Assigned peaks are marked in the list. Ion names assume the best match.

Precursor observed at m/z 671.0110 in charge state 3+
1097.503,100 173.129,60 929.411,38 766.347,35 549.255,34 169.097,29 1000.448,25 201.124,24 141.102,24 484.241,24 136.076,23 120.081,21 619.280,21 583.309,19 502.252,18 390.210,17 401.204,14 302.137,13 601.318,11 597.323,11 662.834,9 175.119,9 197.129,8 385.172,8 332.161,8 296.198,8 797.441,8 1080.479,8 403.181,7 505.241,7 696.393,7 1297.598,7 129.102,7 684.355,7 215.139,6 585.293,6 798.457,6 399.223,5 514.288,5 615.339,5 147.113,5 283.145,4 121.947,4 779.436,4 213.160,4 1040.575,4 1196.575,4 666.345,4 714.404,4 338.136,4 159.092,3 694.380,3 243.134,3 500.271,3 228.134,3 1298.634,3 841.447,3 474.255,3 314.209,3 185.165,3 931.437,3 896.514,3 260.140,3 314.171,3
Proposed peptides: no reliable match
Measured neutral mass: 2010.011 Da

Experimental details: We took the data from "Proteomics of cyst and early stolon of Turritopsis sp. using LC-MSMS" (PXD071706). Proteins were subjected to digestion with trypsin. Note that the data were acquired on LTQ Orbitrap with HCD fragmentation.